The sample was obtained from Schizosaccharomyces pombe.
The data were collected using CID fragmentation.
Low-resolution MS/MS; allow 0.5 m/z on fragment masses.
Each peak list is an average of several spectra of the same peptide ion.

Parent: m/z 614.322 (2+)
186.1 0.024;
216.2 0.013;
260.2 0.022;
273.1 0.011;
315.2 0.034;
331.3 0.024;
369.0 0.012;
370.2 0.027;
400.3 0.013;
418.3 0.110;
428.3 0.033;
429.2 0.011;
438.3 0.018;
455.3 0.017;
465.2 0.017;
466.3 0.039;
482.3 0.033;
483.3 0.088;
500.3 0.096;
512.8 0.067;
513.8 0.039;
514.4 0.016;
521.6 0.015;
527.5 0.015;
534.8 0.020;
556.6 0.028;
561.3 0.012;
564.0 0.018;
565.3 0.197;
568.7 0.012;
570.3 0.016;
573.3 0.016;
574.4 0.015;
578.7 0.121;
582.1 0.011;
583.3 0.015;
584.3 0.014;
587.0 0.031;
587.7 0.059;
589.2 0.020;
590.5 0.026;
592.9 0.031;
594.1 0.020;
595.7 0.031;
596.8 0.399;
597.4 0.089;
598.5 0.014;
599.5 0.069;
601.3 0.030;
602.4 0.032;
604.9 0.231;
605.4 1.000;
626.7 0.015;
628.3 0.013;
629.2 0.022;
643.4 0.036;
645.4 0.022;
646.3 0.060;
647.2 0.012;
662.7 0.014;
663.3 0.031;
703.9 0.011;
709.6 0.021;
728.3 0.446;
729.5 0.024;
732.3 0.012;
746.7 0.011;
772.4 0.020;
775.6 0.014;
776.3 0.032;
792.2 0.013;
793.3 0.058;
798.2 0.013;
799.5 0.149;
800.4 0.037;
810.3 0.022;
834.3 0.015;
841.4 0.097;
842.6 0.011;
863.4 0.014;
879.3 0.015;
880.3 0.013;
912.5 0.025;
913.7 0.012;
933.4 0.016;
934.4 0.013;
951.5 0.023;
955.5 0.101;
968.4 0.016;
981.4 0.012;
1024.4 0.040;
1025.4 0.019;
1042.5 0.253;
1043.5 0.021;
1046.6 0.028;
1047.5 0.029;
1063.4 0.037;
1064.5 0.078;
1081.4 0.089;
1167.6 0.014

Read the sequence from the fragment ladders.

Precursor (2+) at m/z 614.322: neutral mass 1226.629 Da.

y series, read from the C-terminus, starting from water plus a proton (19.018):
y2 260.2: +241.2 = perhaps K/Q + L/I (order unknown)
y3 331.3: +71.1 = A
y4 418.3: +87.0 = S
y5 565.3: +147.0 = F
y6 728.3: +163.0 = Y
y7 841.4: +113.1 = L/I
y8 955.5: +114.1 = N
y9 1042.5: +87.0 = S
End of the y ladder to MH+: 185.1 = perhaps A + N, or G + K/Q (order unknown)

Start at 1.007 (a proton) and follow the b series from the N-terminus:
b2 186.1: +185.1 = perhaps A + N, or G + K/Q (order unknown)
b 500.3: +314.2 = perhaps K/Q + W (order unknown)
b 663.3: +163.0 = Y
b 810.3: +147.0 = F
b 1081.4: +271.1 = perhaps D + R (order unknown)
Gap from the last b ion to MH+ - H2O: 128.2 = K/Q

The complement of y 260.2 lies 113.0 from b 1081.4: L/I

Partial sequence: [185.1]SNLYFSAL(K/Q). L stands for leucine or isoleucine, which have the same mass.

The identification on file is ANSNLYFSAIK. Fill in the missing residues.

Gap 185.1 -> AN (185.080)
Total: 1226.630 Da calculated, 1226.629 Da from the precursor.

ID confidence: 0.99
What each peak is: 186.1 (b2), 260.2 (y2), 331.3 (y3), 370.2 (b4-17), 418.3 (y4), 482.3 (b5-18), 483.3 (b5-17), 500.3 (b5), 565.3 (y5), 578.7 (y10^2+), 605.4 (p-18^2+), 645.4 (b6-18), 646.3 (b6-17), 647.2 (b6-17 isotope), 663.3 (b6), 728.3 (y6), 793.3 (b7-17), 810.3 (b7), 841.4 (y7), 842.6 (y7 isotope), 955.5 (y8), 1042.5 (y9), 1043.5 (y9 isotope), 1063.4 (b10-18), 1064.5 (b10-17), 1081.4 (b10)